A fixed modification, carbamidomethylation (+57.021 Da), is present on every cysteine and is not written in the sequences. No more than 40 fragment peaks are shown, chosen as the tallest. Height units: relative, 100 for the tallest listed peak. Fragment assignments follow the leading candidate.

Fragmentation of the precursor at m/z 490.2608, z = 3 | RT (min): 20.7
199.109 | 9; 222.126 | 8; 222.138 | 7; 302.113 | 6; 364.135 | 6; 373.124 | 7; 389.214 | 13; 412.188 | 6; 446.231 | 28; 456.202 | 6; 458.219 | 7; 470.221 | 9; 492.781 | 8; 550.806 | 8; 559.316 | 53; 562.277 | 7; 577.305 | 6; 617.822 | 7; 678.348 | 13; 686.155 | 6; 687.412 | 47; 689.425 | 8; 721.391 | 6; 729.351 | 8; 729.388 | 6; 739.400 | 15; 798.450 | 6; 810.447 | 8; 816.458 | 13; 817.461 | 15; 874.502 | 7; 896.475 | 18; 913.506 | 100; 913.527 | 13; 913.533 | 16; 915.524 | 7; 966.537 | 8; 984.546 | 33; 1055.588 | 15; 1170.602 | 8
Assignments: y3 389.214; y4 446.231; y9^2 492.781; y5 559.316; y11-NH3^2 577.305; y13^2 678.348; y6 687.412; y7-H2O 798.450; y7 816.458; y8-NH3 896.475; y8 913.506; y9-H2O 966.537; y9 984.546; y10 1055.588; y11 1170.602
Candidates, best first:
* LGQDAAPEKLGVDR (confidence 99%)
Mods: none
Molecular formula: C62H105N19O22
Intensity explained: 64%
Bond coverage: 10 of 13
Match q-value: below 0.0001
Protein: Xaa-Pro aminopeptidase (pepP, P15034)
Protein positions: 94-107
Neutral mass: 1467.761 Da

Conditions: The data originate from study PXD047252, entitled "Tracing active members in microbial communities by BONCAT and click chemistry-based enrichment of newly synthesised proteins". The study covers Saccharomyces cerevisiae and Escherichia coli str. K-12 substr. W3110. Conditions of this sample: extract: newly synthesised protein eluate (amino acid-blocked streptavidin beads). Enzymatic digestion was performed using trypsin. Measured on Bruker Daltonics timsTOF series.